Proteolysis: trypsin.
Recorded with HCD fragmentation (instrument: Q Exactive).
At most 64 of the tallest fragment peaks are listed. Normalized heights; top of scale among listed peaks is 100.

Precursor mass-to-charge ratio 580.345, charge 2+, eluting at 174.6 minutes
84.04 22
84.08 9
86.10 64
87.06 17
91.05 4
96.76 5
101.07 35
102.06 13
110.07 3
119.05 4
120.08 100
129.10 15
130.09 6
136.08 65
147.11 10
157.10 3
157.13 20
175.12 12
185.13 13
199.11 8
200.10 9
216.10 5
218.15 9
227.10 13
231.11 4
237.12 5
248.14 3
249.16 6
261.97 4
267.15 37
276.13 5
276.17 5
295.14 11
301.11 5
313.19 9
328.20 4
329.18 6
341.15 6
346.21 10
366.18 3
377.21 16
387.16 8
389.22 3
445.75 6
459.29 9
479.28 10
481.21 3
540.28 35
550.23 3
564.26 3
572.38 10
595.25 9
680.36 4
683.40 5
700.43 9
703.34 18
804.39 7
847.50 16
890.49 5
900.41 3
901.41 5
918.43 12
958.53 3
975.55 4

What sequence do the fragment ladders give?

The precursor m/z of 580.345 at charge 2+ translates to a neutral mass of 1158.675 Da.

y ladder as read from the C-terminus, with water plus a proton (19.018) as the base:
y1 147.11: +128.09 = K
y2 218.15: +71.04 = A
y3 346.21: +128.06 = Q
y4 459.29: +113.08 = L/I
y5 572.38: +113.09 = L/I
y6 700.43: +128.05 = Q
y7 847.50: +147.07 = F
y8 975.55: +128.05 = Q
From the last y ion up to MH+: 184.13 = a gap that may be A + L/I (this step gives no order)

b series | from N-terminus | start H+ (1.007):
b2 185.13: +184.12 = a gap that may be A + L/I (this step gives no order)
b3 313.19: +128.06 = Q

The steps fix [gap 184.12]QFQLLQAK, where a mass stands for residues that they leave open. L is written for L/I.

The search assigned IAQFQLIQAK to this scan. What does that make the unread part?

184.12: IA, 184.121 by calculation
The whole peptide comes to 1158.676 Da, against 1158.675 measured.

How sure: secure
Explained peaks:
- 84.04: immonium Q-NH3
- 84.08: immonium K-NH3
- 86.10: immonium L/I
- 101.07: immonium Q
- 120.08: immonium F
- 129.10: y1-H2O
- 130.09: y1-NH3
- 147.11: y1
- 157.13: a2
- 185.13: b2
- 218.15: y2
- 313.19: b3
- 328.20: y3-H2O
- 329.18: y3-NH3
- 346.21: y3
- 389.22: internal FQL
- 459.29: y4
- 572.38: y5
- 683.40: y6-NH3
- 700.43: y6
- 847.50: y7
- 958.53: y8-NH3
- 975.55: y8
Probably mixed in: FFADNPENTYYTTR [z=3] - y1 175.12, y2 276.17, b2 295.14, b3 366.18, y3 377.21, b4 481.21, y4 540.28, b5 595.25, y5 703.34, y7 918.43